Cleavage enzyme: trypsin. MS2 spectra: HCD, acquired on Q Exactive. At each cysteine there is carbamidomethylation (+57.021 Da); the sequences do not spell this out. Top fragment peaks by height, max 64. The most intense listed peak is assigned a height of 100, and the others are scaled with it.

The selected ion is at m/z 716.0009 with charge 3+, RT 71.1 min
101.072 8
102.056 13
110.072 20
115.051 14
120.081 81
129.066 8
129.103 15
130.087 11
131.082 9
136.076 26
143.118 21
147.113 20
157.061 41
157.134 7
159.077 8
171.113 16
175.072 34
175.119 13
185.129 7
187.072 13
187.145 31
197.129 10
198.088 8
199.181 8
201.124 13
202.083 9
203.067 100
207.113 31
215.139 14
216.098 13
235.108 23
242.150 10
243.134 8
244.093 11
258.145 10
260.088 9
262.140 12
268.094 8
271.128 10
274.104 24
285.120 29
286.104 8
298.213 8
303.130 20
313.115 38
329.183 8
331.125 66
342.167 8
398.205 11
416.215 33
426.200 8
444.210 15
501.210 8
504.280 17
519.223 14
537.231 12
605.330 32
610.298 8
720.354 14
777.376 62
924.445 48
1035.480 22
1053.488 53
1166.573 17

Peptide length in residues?
A total of 19 residues.

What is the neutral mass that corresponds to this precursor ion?
From (m/z − 1.00728) × 3 we get 2144.981 Da.

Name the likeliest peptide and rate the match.
#1 SDAGISFSNTIEFGDTK[GG]DK, 0.99

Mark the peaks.
147.11,y1
262.14,y2
504.28,y3
605.33,y4
720.35,y5
777.38,y6
924.45,y7
1053.49,y8
1166.57,y9
203.07,b2
274.10,b3
331.13,b4
444.21,b5
129.10,y1-H2O
130.09,y1-NH3
1035.48,y8-H2O
313.12,b4-H2O
426.20,b5-H2O
175.07,a2
303.13,a4
416.22,a5
101.07,internal AG-CO
129.07,internal AG
143.12,internal GI-CO
159.08,internal DA-CO
171.11,internal GI
187.07,internal DA
187.15,internal TI-CO
197.13,internal TI-H2O
198.09,internal NT-H2O
201.12,internal IS
202.08,internal SN
207.11,internal SF-CO
215.14,internal TI
216.10,internal NT
235.11,internal SF
242.15,internal AGI
243.13,internal IE
244.09,internal DAG
258.15,internal GIS
329.18,internal NTI
102.06,imm(E)
120.08,imm(F)

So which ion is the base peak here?
The peak at m/z 203.067 belongs to b2, i.e. the first 2 residues (SD), charge 1+.

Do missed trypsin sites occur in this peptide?
Missed sites: 0.

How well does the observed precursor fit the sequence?
Using the theoretical m/z of 716.0027, one obtains an error of -2.5 ppm.

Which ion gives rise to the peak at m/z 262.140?
The identity of the m/z 262.140 peak is y2: the last 2 residues (DK), charge 1+.